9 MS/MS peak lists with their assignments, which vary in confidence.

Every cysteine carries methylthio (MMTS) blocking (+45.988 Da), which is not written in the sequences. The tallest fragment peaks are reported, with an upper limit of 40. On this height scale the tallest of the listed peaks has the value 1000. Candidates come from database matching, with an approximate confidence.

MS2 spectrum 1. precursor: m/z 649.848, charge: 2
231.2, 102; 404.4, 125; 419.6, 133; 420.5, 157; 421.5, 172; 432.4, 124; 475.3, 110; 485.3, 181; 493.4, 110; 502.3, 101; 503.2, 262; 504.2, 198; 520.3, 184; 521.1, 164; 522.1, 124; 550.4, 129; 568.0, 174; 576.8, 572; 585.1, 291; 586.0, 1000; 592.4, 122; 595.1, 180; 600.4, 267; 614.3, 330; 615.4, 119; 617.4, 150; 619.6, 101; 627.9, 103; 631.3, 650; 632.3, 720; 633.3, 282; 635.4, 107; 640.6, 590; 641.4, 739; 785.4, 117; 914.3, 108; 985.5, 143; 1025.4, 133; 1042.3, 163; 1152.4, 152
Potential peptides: {"KKQEHQEMLK": "probable, 90%"}
Calculated mass: 1297.6813 Da
Precursor neutral mass: 1297.681 Da
Stretches of unproven order: H5-L9
Assigned peaks: [(503.2, "y4-NH3"), (520.3, "y4 or b8(2+)"), (576.8, "b9(2+) or y9-H2O(2+)"), (586.0, "y9(2+)"), (640.6, "prec-H2O(2+)"), (785.4, "y6"), (914.3, "y7"), (1025.4, "y8-NH3"), (1042.3, "y8"), (1152.4, "b9")]

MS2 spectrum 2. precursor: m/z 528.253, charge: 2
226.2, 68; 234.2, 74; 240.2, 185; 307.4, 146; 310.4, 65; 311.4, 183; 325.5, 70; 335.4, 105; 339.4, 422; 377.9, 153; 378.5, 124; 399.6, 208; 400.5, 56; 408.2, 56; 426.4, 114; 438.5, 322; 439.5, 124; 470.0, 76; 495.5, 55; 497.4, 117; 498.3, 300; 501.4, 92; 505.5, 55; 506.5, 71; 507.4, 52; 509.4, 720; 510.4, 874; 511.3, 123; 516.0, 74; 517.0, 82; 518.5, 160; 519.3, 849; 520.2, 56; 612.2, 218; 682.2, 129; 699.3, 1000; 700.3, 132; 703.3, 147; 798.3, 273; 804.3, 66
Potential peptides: {"EQVSNYTSK": "confident, 99%"}
Calculated mass: 1054.4931 Da
Precursor neutral mass: 1054.491 Da
Stretches of unproven order: E1-Q2, Y6-T7, S8-K9
Assigned peaks: [(234.2, "y2"), (240.2, "b2-H2O"), (399.6, "y7(2+)"), (498.3, "y4"), (519.3, "prec-H2O(2+)"), (612.2, "y5"), (682.2, "y6-NH3"), (699.3, "y6"), (700.3, "y6 M+1"), (703.3, "b6-H2O"), (798.3, "y7"), (804.3, "b7-H2O")]

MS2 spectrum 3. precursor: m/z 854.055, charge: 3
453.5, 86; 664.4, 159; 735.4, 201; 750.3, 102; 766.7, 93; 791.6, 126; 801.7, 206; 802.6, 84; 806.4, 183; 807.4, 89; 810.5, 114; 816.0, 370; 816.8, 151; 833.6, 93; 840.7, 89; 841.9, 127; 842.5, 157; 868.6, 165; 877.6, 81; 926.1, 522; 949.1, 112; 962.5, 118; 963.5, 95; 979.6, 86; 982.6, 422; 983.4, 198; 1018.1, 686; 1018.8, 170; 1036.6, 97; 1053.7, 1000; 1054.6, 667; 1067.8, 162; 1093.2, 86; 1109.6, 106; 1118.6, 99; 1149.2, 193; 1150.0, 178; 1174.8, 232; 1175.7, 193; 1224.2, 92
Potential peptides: not identified
Precursor neutral mass: 2559.143 Da

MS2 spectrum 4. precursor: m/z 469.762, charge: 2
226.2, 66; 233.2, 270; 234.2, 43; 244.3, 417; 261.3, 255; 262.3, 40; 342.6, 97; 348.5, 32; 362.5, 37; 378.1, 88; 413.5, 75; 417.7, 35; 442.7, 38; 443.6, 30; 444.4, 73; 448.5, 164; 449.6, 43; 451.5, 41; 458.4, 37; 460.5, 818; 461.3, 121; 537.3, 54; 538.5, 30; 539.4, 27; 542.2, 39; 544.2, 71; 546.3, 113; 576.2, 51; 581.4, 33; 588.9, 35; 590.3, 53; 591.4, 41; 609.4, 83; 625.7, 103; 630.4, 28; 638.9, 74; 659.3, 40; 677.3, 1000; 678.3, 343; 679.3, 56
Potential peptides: {"HAALERNK": "possible, 40%", "IM(ox)SRSSLK via the M+1 peak": "unlikely, 10%", "other": "possible, 50%"}
Precursor neutral mass: 937.509 Da
Assigned peaks for the leading candidate: [(261.3, "y2"), (460.5, "prec-H2O(2+)"), (546.3, "y4"), (659.3, "y5")]

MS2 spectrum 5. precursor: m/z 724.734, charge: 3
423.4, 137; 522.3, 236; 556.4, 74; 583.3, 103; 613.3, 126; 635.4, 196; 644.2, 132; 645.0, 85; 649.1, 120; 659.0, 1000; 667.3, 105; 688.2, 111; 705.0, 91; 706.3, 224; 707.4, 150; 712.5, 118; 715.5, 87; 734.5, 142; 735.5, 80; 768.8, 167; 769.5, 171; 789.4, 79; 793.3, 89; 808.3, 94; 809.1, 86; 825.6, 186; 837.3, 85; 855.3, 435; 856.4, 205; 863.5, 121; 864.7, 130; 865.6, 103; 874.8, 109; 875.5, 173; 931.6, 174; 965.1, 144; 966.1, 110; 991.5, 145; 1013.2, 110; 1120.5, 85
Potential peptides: {"IEAELGLEPVEQEVIVLYK via the M+1 peak": "probable, 90%"}
Calculated mass: 2170.1773 Da
Precursor neutral mass: 2171.180 Da (M+1 peak)
Stretches of unproven order: I1-E2, A3-L5, L7-E8, P9-V10
Assigned peaks: [(522.3, "y4"), (556.4, "b5"), (613.3, "b6"), (635.4, "y5"), (659.0, "y11(2+)"), (734.5, "y6"), (735.5, "y6 M+1"), (808.3, "y14(2+)"), (825.6, "b15(2+)"), (855.3, "b8"), (856.4, "b8 M+1"), (863.5, "y7"), (874.8, "b16(2+)"), (931.6, "b17(2+)"), (965.1, "y17(2+)"), (991.5, "y8"), (1013.2, "b18(2+)"), (1120.5, "y9")]

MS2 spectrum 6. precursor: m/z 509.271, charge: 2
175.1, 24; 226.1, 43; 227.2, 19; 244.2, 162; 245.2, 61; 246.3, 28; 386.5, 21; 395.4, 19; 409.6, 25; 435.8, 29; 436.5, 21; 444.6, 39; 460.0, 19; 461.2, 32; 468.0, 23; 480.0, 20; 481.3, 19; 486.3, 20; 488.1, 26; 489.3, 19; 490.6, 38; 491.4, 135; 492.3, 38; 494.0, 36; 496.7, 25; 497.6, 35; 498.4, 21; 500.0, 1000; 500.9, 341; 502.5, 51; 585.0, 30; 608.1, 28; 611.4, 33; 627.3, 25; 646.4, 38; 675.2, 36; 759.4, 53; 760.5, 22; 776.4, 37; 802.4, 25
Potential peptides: {"EEIQGAKSR": "possible, 50%", "other": "possible, 50%"}
Precursor neutral mass: 1016.527 Da
Assigned peaks: [(175.1, "y1"), (244.2, "y2-H2O"), (461.2, "y4"), (646.4, "y6"), (759.4, "y7"), (760.5, "y7 M+1")]

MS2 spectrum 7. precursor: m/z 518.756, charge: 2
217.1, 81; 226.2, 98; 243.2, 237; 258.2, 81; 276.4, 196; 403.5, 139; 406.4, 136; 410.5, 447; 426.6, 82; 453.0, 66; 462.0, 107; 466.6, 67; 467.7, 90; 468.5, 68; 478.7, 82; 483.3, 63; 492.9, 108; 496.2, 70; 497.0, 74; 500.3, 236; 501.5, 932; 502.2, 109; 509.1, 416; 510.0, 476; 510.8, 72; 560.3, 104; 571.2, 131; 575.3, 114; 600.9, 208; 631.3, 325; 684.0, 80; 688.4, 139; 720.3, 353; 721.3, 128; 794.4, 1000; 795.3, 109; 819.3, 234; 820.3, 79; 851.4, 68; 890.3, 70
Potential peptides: {"NQYADQVAK": "confident, 98%"}
Calculated mass: 1035.4985 Da
Precursor neutral mass: 1035.497 Da
Stretches of unproven order: D5-Q6
Assigned peaks: [(226.2, "b2-NH3"), (243.2, "b2"), (462.0, "y8(2+)"), (510.0, "prec-H2O(2+)"), (560.3, "y5"), (631.3, "y6"), (720.3, "b6"), (721.3, "b6 M+1"), (794.4, "y7"), (795.3, "y7 M+1"), (819.3, "b7"), (820.3, "b7 M+1"), (890.3, "b8")]

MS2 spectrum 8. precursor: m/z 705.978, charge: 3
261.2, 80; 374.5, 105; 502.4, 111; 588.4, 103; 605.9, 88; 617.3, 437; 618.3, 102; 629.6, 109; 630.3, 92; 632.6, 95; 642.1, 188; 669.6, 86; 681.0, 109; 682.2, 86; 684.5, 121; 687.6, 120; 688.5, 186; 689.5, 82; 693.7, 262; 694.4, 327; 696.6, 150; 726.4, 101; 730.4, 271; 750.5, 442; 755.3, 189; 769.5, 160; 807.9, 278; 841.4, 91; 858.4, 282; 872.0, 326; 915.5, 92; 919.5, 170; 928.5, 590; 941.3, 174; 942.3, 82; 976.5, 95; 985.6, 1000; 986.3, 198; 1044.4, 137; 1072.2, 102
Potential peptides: unidentified
Precursor neutral mass: 2114.912 Da

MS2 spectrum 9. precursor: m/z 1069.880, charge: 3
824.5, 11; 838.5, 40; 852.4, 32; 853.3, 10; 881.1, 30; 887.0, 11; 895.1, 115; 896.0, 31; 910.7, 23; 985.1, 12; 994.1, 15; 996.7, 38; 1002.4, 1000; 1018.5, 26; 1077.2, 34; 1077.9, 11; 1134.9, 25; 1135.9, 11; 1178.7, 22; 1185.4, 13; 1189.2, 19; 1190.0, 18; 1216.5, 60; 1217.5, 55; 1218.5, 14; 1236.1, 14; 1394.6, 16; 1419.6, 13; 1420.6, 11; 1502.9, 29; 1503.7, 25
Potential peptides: no confident match
Precursor neutral mass: 3206.618 Da

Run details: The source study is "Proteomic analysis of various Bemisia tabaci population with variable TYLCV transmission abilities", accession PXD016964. Organism of origin: Bemisia tabaci. Recorded for this sample: material: whole adult insects; medium: cotton seedlings. The peptides come from proteins digested with trypsin. The spectra were recorded on LTQ Orbitrap Velos. The fragment scans are low resolution (about ±0.5 m/z).